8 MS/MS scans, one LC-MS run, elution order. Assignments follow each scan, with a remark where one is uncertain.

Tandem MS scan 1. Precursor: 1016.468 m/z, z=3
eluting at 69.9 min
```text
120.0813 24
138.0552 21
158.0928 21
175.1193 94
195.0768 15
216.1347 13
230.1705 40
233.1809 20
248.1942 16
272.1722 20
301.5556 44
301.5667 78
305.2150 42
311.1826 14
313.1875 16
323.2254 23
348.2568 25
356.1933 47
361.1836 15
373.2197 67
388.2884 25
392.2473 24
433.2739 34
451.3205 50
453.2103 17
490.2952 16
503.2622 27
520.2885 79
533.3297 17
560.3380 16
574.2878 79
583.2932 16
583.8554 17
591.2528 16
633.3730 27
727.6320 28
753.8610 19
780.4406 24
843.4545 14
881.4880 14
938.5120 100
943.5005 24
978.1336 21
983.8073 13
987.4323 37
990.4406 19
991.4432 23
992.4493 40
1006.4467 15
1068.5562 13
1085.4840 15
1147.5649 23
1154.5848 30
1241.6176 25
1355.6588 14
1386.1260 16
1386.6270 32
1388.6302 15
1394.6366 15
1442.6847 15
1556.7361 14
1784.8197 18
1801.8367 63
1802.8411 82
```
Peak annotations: {"175.1193": "y1", "373.2197": "y3", "520.2885": "y4", "633.3730": "y5", "780.4406": "y6", "881.4880": "y7", "938.5120": "y8", "1154.5848": "y10", "1241.6176": "y11", "1355.6588": "y12", "1442.6847": "y13", "1556.7361": "y14", "1801.8367": "y17", "433.2739": "b1", "490.2952": "b2", "158.0928": "y1-17", "356.1933": "y3-17", "503.2622": "y4-17", "1784.8197": "y17-17", "1147.5649": "b8-98", "574.2878": "b8-98^2", "753.8610": "b12-98^2", "120.0813": "immonium F", "305.2150": "tag ion", "1802.8411": "y17 13C"}
Proposed sequence: [+304.2071]-QGS[+79.9663]RESTDGSTNSNSSEGTFIFPTR at M+1
Certainty: possible, 55%
Runners-up: [+304.2071]-QGSRES[+79.9663]TDGSTNSNSSEGTFIFPTR at M+1 (unlikely, 35%); [+304.2071]-QGSREST[+79.9663]DGSTNSNSSEGTFIFPTR at M+1 (unlikely, 5%)
Measured neutral mass: 3046.382 Da (M+1 peak)

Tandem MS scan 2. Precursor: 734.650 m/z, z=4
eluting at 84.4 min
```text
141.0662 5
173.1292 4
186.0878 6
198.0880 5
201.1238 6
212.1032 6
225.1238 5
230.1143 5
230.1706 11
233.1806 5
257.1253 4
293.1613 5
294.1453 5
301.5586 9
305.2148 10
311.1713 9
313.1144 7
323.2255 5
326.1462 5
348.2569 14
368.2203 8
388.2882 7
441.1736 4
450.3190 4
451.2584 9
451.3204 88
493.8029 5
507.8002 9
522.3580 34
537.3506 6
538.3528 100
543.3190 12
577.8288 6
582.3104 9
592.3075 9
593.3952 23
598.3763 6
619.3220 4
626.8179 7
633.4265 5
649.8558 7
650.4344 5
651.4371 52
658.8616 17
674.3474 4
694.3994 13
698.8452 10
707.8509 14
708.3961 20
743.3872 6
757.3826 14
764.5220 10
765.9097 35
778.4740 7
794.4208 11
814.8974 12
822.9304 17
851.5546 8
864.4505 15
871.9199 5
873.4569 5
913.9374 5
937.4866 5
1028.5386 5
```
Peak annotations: {"451.3204": "y1", "538.3528": "y2", "651.4371": "y3", "764.5220": "y4", "851.5546": "y5", "598.3763": "b2", "368.2203": "b3^2", "592.3075": "b7^2", "707.8509": "b10^2", "757.3826": "b11^2", "814.8974": "b12^2", "871.9199": "b14^2", "633.4265": "y3-18", "451.2584": "b5-98^2", "507.8002": "b6-98^2", "543.3190": "b7-98^2", "626.8179": "b8-18^2", "658.8616": "b10-98^2", "698.8452": "b10-18^2", "708.3961": "b11-98^2", "765.9097": "b12-98^2", "794.4208": "b13-98^2", "822.9304": "b14-98^2", "873.4569": "b15-98^2", "913.9374": "b15-17^2", "937.4866": "b16-98^2", "173.1292": "LS-28 internal", "201.1238": "LS internal", "212.1032": "TQ-18 internal", "230.1143": "TQ internal", "305.2148": "tag ion"}
Proposed sequence: [+304.2071]-HRHPS[+79.9663]LASSGVN[+0.9840]GGTQLSILSK[+304.2071]
Certainty: probable, 90%
Elemental formula: C111[13C]14H210N33[15N]4O41P
Calculated mass: 2934.5574 Da
Cleavages seen: 12 of 21
Measured neutral mass: 2934.571 Da

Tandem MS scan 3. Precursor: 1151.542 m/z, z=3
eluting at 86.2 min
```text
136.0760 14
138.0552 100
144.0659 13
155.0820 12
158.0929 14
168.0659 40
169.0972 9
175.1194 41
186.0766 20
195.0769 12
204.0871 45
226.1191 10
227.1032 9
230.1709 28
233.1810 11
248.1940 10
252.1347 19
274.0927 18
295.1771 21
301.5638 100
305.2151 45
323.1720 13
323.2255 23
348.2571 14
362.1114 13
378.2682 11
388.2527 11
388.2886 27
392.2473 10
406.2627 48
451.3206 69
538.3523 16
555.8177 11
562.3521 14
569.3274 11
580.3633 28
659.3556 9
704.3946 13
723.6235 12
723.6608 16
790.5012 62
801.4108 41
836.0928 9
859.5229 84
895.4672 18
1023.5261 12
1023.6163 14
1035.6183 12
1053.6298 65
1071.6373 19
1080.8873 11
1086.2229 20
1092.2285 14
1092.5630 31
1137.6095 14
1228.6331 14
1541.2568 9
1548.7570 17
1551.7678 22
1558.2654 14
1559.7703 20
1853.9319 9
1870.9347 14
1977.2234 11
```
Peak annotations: {"175.1194": "y1", "895.4672": "y8", "1023.5261": "y9", "1870.9347": "y17", "406.2627": "b1", "569.3274": "b2", "158.0929": "y1-17", "1853.9319": "y17-17", "801.4108": "b4-98", "378.2682": "a1", "704.3946": "a3", "136.0760": "immonium Y", "305.2151": "tag ion"}
Proposed sequence: [+304.2071]-TYYS[+79.9663]PVYRS[+79.9663]PNHGTVELQGSQTALYR at M+1
Certainty: likely, 75%
Runners-up: [+304.2071]-TYYS[+79.9663]PVY[+79.9663]RSPNHGTVELQGSQTALYR at M+1 (unlikely, 10%)
Measured neutral mass: 3451.604 Da (M+1 peak)

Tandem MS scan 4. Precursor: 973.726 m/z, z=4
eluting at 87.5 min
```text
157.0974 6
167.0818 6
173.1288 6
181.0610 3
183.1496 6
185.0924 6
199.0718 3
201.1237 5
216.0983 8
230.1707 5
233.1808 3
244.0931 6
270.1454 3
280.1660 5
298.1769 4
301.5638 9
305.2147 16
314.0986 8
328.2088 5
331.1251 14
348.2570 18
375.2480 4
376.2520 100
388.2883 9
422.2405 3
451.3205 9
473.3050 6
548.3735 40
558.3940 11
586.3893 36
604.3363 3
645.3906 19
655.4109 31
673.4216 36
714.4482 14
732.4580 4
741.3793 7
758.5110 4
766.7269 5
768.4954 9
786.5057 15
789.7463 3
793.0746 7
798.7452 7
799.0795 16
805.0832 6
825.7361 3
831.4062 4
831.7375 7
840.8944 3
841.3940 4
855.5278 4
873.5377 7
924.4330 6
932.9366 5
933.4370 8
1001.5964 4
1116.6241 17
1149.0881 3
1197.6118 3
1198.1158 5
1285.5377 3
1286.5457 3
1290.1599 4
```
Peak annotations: {"451.3205": "y1", "548.3735": "y2", "376.2520": "b1", "473.3050": "b2", "586.3893": "b3", "673.4216": "b4", "786.5057": "b5", "873.5377": "b6", "1001.5964": "b7", "1116.6241": "b8", "714.4482": "y4-98", "604.3363": "y7-98^2", "655.4109": "b4-18", "768.4954": "b5-18", "855.5278": "b6-18", "348.2570": "a1", "558.3940": "a3", "758.5110": "a5", "157.0974": "PS-28 internal", "167.0818": "PS-18 internal", "173.1288": "IS-28 internal", "185.0924": "PS internal", "201.1237": "IS internal", "216.0983": "SQ internal", "244.0931": "QD internal", "280.1660": "PIS-18 internal", "298.1769": "PIS internal", "331.1251": "SQD internal", "422.2405": "PPLN internal", "305.2147": "tag ion"}
Proposed sequence: [+304.2071]-APISLSQDPSPPLNGSTTSC[+58.0055]GPDRRT[+79.9663]PS[+79.9663]PK[+304.2071] at M+2
Certainty: unlikely, 25%
Runners-up: [+304.2071]-APISLSQDPS[+79.9663]PPLNGSTTSC[+58.0055]GPDRRT[+79.9663]PSPK[+304.2071] at M+2 (unlikely, 20%); [+304.2071]-APISLSQDPS[+79.9663]PPLNGSTTSC[+58.0055]GPDRRTPS[+79.9663]PK[+304.2071] at M+2 (unlikely, 10%); [+304.2071]-APISLSQDPS[+79.9663]PPLNGS[+79.9663]TTSC[+58.0055]GPDRRTPSPK[+304.2071] at M+2 (unlikely, 5%)
Measured neutral mass: 3890.875 Da (M+2 peak)

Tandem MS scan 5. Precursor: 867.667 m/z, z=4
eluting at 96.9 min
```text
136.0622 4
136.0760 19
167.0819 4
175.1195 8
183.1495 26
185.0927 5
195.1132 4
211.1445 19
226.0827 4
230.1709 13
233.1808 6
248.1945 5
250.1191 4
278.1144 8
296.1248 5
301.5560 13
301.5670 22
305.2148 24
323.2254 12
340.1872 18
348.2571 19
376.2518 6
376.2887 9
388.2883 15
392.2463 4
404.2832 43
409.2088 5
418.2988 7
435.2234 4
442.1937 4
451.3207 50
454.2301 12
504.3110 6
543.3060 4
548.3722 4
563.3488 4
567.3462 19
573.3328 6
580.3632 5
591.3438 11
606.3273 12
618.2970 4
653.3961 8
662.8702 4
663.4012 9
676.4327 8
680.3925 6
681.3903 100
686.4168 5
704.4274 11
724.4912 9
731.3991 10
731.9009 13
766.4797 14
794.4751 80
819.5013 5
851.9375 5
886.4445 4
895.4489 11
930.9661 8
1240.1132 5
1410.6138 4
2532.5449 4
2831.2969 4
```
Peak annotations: {"451.3207": "y1", "663.4012": "y3", "819.5013": "y4", "543.3060": "y6^2", "404.2832": "b1", "567.3462": "b2", "681.3903": "b3", "794.4751": "b4", "618.2970": "y7-17^2", "606.3273": "y8-98^2", "662.8702": "y9-98^2", "731.3991": "y10-98^2", "376.2887": "a1", "653.3961": "a3", "766.4797": "a4", "183.1495": "IP-28 internal", "211.1445": "IP internal", "250.1191": "YN-28 internal", "278.1144": "YN internal", "340.1872": "PLE internal", "454.2301": "PLEN internal", "136.0760": "immonium Y", "305.2148": "tag ion", "731.9009": "y10-98^2 13C"}
Proposed sequence: [+304.2071]-VYNIPLENYASGS[+79.9663]DHLGS[+79.9663]HERPDK[+304.2071] at M+1
Certainty: unlikely, 30%
Runners-up: [+304.2071]-VYNIPLENY[+79.9663]ASGSDHLGS[+79.9663]HERPDK[+304.2071] at M+1 (unlikely, 30%); [+304.2071]-VYNIPLENYAS[+79.9663]GSDHLGS[+79.9663]HERPDK[+304.2071] at M+1 (unlikely, 30%)
Measured neutral mass: 3466.639 Da (M+1 peak)

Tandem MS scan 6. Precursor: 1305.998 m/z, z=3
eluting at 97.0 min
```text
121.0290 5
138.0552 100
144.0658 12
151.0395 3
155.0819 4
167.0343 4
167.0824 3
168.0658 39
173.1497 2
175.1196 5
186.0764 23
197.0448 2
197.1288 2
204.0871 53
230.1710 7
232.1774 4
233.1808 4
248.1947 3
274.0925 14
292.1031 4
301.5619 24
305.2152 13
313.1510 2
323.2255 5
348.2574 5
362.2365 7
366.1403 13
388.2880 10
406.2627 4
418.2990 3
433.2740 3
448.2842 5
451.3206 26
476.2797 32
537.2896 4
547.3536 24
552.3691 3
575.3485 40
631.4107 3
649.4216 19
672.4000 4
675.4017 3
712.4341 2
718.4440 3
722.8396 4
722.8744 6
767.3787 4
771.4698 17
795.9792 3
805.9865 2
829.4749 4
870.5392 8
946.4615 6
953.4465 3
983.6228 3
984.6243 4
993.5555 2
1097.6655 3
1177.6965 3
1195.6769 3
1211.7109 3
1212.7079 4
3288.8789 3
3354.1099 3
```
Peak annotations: {"451.3206": "y1", "552.3691": "y2", "649.4216": "y3", "362.2365": "b1", "476.2797": "b2", "575.3485": "b3", "672.4000": "b4", "771.4698": "b5", "870.5392": "b6", "983.6228": "b7", "1097.6655": "b8", "1211.7109": "b9", "631.4107": "y3-18", "718.4440": "y4-98", "795.9792": "y10-98^2", "448.2842": "a2", "547.3536": "a3", "313.1510": "PASG internal", "305.2152": "tag ion", "984.6243": "b7 13C", "1212.7079": "b9 13C"}
Proposed sequence: [+304.2071]-GNVPVVLNNPYSENEQS[+79.9663]PASGK[+304.2071]QS[+79.9663]PTK[+304.2071] at M+2
Certainty: possible, 60%
Runners-up: [+304.2071]-GNVPVVLNNPYS[+79.9663]ENEQSPASGK[+304.2071]QS[+79.9663]PTK[+304.2071] at M+2 (unlikely, 15%); [+304.2071]-GNVPVVLNNPY[+79.9663]SENEQSPASGK[+304.2071]QS[+79.9663]PTK[+304.2071] at M+2 (unlikely, 15%)
Measured neutral mass: 3914.972 Da (M+2 peak)

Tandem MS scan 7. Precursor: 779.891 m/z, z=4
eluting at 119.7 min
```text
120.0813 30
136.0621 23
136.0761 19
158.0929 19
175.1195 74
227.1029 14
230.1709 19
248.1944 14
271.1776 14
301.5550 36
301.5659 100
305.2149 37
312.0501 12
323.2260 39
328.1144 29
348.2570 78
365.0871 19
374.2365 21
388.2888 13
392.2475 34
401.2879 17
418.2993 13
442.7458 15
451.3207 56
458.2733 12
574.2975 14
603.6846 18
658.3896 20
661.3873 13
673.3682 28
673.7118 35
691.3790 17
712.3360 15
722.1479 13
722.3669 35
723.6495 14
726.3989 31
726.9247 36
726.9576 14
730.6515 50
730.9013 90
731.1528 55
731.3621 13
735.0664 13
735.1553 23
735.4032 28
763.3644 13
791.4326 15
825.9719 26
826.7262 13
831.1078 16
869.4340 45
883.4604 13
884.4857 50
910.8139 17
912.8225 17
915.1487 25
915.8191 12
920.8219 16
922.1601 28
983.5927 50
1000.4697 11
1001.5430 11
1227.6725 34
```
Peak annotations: {"175.1195": "y1", "401.2879": "y3", "658.3896": "y5", "884.4857": "y7", "442.7458": "y7^2", "1227.6725": "y10", "825.9719": "y14^2", "673.7118": "y17^3", "392.2475": "b1", "158.0929": "y1-17", "271.1776": "y2-17", "1001.5430": "y17-17^2", "661.3873": "b4-98", "120.0813": "immonium F", "305.2149": "tag ion"}
Proposed sequence: [+304.2071]-SSS[+79.9663]LGNS[+79.9663]PDRGPLRPFVPEQELLR at M+1
Certainty: possible, 50%
Runners-up: [+304.2071]-SS[+79.9663]SLGNS[+79.9663]PDRGPLRPFVPEQELLR at M+1 (unlikely, 35%)
Measured neutral mass: 3115.535 Da (M+1 peak)

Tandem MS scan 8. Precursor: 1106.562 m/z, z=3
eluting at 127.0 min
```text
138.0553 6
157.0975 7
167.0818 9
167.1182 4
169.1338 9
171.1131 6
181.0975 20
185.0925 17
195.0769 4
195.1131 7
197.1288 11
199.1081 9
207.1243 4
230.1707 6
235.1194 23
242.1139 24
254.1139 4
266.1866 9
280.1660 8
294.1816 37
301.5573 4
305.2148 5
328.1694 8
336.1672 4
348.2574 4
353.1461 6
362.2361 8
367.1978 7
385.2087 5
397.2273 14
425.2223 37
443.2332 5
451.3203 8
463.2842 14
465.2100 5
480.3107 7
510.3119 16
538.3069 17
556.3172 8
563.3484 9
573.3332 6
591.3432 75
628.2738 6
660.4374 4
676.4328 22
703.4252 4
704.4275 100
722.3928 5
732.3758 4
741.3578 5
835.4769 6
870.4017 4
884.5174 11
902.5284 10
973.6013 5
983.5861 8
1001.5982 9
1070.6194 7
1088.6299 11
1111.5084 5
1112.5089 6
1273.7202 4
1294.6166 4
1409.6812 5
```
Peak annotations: {"362.2361": "b1", "463.2842": "b2", "591.3432": "b3", "704.4275": "b4", "902.5284": "b6", "1001.5982": "b7", "1088.6299": "b8", "185.0925": "y2-98", "242.1139": "y3-98", "1111.5084": "y10-98", "573.3332": "b3-18", "884.5174": "b6-18", "983.5861": "b7-18", "1070.6194": "b8-18", "563.3484": "a3", "676.4328": "a4", "973.6013": "a7", "167.1182": "PP-28 internal", "169.1338": "PV-28 internal", "171.1131": "PT-28 internal", "181.0975": "PT-18 internal", "195.1131": "PP internal", "197.1288": "PV internal", "199.1081": "PT internal", "207.1243": "PH-28 internal", "235.1194": "PH internal", "294.1816": "PPV internal", "328.1694": "PVM internal", "336.1672": "PHT internal", "385.2087": "PTVS internal", "425.2223": "PPVM internal", "443.2332": "MIPT internal", "465.2100": "PHTE internal", "538.3069": "PPVMI internal", "628.2738": "PHTEY internal", "741.3578": "PHTEYI internal", "305.2148": "tag ion", "1112.5089": "y10-98 13C"}
Proposed sequence: [+304.2071]-GTQLPTVSPSPPVMIPTVPHTEYIEGS[+79.9663]P at M+2
Certainty: possible, 60%
Runners-up: [+304.2071]-GTQLPTVSPS[+79.9663]PPVMIPTVPHTEYIEGSP at M+2 (unlikely, 25%)
Measured neutral mass: 3316.664 Da (M+2 peak)

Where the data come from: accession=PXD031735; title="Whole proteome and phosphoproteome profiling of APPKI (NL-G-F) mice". The sample was prepared from Mus musculus. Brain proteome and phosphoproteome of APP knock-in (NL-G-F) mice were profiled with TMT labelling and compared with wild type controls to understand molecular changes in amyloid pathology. The sample: material: brain. Digest: trypsin. Note that the data were acquired on Q Exactive HF with HCD fragmentation.